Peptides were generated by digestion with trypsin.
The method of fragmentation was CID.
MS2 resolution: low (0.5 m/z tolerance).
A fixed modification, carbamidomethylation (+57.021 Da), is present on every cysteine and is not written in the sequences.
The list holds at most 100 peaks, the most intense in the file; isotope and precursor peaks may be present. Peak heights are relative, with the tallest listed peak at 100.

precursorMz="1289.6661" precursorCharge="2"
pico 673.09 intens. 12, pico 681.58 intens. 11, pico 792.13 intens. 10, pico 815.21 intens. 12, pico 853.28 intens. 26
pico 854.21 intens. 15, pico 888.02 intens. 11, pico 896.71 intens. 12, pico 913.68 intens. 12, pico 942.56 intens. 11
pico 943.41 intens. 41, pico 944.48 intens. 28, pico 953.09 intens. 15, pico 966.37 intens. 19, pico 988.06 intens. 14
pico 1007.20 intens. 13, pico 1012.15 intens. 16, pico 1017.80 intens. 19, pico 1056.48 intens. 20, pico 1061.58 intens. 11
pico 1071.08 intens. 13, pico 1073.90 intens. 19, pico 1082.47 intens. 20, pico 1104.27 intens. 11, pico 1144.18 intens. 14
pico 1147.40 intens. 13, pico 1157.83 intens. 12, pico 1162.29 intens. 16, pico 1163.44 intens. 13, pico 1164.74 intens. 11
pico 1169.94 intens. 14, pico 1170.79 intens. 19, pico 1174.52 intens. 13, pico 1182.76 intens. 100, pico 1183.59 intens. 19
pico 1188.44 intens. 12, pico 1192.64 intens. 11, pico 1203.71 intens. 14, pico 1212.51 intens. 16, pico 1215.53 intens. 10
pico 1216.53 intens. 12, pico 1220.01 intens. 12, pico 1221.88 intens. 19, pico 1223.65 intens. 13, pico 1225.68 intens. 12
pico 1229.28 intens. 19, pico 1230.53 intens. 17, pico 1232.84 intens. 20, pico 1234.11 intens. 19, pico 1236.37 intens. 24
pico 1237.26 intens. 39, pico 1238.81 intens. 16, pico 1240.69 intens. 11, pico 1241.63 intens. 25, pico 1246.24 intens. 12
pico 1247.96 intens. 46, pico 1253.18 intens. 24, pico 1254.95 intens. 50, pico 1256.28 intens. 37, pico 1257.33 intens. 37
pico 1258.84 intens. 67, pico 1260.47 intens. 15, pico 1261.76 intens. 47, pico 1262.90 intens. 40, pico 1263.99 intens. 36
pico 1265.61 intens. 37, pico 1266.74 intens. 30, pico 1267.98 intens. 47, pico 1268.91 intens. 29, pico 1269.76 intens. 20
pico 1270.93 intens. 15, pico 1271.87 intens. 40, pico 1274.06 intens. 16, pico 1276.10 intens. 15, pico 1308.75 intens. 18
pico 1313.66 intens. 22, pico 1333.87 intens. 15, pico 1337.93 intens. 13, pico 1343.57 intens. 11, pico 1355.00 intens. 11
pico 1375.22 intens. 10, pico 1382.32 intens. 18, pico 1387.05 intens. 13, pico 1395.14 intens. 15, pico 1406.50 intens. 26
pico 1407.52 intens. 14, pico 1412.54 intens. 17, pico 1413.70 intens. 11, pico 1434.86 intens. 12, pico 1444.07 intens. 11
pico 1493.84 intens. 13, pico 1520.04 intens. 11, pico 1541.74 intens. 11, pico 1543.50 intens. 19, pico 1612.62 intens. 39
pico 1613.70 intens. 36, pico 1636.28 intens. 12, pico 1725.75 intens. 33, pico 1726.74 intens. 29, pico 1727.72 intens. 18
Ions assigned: 673.09 y_7+; 815.21 y_9+; 943.41 y_11+; 1056.48 y_12+; 1412.54 y_15+; 1541.74 y_16+; 1612.62 y_17+; 1725.75 y_18+; 1012.15 y_21++; 1182.76 y_24++; 853.28 b_8+; 966.37 b_9+; 854.21 b_8+ isotope; 944.48 y_11+ isotope; 1413.70 y_15+ isotope; 1613.70 y_17+ isotope; 1726.74 y_18+ isotope
Assignment: VDPEDPTVIAENELLGAAAAIEAAAK, high
Mods: none | Theoretical neutral mass: 2577.3174 Da | Termini: one end was not made by the enzyme | Stretches of unproven order: V1-D2, P3-D5, P6-V8, N12-L14, G16-A17, A20-K26